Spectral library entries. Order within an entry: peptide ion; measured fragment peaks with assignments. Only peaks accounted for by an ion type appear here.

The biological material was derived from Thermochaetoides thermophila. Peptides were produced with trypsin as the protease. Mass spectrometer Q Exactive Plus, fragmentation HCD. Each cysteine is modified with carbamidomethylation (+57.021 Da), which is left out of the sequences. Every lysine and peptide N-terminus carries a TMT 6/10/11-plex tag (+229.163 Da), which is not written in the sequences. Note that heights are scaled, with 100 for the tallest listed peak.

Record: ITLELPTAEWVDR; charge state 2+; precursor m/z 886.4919
  230.17 = 100 [tag ion]
  686.43 = 96 [b4]
  799.51 = 74 [b5]
  175.12 = 69 [y1]
  973.47 = 63 [y8]
  343.25 = 59 [b1]
  1429.73 = 44 [y12]
  315.26 = 43 [a1]
  444.30 = 37 [b2]
  1086.56 = 35 [y9]
  575.29 = 30 [y4]
  1197.70 = 25 [b9]
  557.39 = 25 [b3]
  159.09 = 24 [imm(W)]
  1215.60 = 21 [y10]
  1328.68 = 18 [y11]
  877.49 = 13 [precursor-H2O 2+]
  658.43 = 12 [a4]
  399.19 = 9 [int(PTAE)]
  771.52 = 8 [a5]
  1068.66 = 8 [b8]
  273.12 = 7 [y2-NH3]
  529.39 = 6 [a3]
  997.61 = 6 [b7]
  558.27 = 5 [y4-NH3]
  956.45 = 5 [y8-NH3]
  158.09 = 5 [y1-NH3]
  290.15 = 4 [y2]
  585.27 = 4 [int(PTAEW)]
  1383.77 = 4 [b10]
  389.21 = 4 [y3]
Posterior probability: 99%

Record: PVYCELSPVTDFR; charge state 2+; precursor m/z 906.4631
  322.19 = 100 [y2]
  230.17 = 43 [tag ion]
  1078.54 = 31 [b7]
  1490.74 = 25 [b11]
  878.43 = 22 [b5]
  991.51 = 21 [b6]
  426.29 = 20 [b2]
  1386.63 = 17 [y11]
  589.35 = 14 [b3]
  175.12 = 13 [y1]
  1223.57 = 12 [y10]
  398.30 = 10 [a2]
  934.50 = 9 [y8]
  897.46 = 8 [precursor-H2O 2+]
  749.38 = 8 [b4]
  821.41 = 7 [y7]
  305.16 = 7 [y2-NH3]
  734.38 = 7 [y6]
  1060.53 = 7 [b7-H2O]
  850.43 = 6 [a5]
  120.08 = 5 [imm(F)]
  158.09 = 5 [y1-NH3]
  1274.66 = 5 [b9]
  136.08 = 5 [imm(Y)]
  721.39 = 4 [a4]
  963.52 = 4 [a6]
  413.20 = 4 [int(PVTD)]
  561.36 = 3 [a3]
  1486.71 = 3 [y12 M+1]
  1050.55 = 3 [a7]
  437.21 = 3 [y3]
  717.35 = 3 [y6-NH3]
  521.24 = 3 [y4-NH3]
  197.13 = 3 [int(PV)]
  1485.70 = 3 [y12]
  538.26 = 3 [y4]
  169.13 = 2 [int(PV-CO)]
  298.18 = 2 [int(LSP)]
Posterior probability: 99%